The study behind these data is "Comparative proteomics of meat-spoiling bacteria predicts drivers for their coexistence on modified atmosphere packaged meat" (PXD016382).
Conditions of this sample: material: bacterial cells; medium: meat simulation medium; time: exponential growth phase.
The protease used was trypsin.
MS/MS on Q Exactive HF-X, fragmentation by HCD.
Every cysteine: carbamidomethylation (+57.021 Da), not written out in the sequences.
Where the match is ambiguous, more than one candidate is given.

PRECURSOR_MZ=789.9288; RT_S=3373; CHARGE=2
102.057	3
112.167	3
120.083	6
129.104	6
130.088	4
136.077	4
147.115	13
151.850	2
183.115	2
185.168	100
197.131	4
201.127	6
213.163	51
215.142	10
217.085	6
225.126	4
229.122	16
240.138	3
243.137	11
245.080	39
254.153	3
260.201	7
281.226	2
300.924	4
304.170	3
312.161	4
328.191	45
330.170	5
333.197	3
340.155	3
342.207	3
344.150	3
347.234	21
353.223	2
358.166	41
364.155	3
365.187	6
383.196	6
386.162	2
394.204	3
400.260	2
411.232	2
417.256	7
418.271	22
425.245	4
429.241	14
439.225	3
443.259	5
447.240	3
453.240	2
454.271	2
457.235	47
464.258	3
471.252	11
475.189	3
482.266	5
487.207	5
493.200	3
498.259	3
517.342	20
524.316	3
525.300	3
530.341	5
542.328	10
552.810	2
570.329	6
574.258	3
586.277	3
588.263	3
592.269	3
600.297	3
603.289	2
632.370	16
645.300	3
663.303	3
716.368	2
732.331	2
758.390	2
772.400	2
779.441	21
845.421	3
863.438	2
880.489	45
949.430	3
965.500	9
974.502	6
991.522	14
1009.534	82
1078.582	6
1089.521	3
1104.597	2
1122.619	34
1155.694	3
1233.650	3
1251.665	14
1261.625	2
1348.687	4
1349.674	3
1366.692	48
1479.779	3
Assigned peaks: 147.115: y1 +K; 260.201: y2 +I; 347.234: y3 +S; 418.271: y4 +A; 517.342: y5 +V; 632.370: y6 +D; 779.441: y7 +F; 880.489: y8 +T; 1009.534: y9 +E; 1122.619: y10 +I; 1251.665: y11 +E; 1366.692: y12 +D; 1479.779: y13 +L; 213.163: b2 +VL; 328.191: b3 +D; 457.235: b4 +E; 129.104: y1-H2O; 130.088: y1-NH3; 400.260: y4-H2O; 991.522: y9-H2O; 552.810: y10-H2O 2+; 1233.650: y11-H2O; 1348.687: y12-H2O; 1349.674: y12-NH3; 439.225: b4-H2O; 185.168: a2; 429.241: a4; 183.115: internal SI-H2O; 201.127: internal SI; 215.142: internal EI-CO; 217.085: internal DE-CO; 225.126: internal EI-H2O; 229.122: internal LD; 243.137: internal EI; 245.080: internal DE; 340.155: internal LDE-H2O; 358.166: internal LDE; 364.155: internal TFD; 471.252: internal LDEI; 487.207: internal DEIE; 493.200: internal ETFD; 102.057: imm(E); 120.083: imm(F)
Sequence: VLDEIETFDVASIK
Certainty: confident
Mods: none
Molecular formula: C71H115N15O25
Theoretical neutral mass: 1577.8189 Da
Share of listed intensity explained: 80%
Bonds covered: 13 of 13
Protein's organism: Carnobacterium divergens
Precursor neutral mass: 1577.843 Da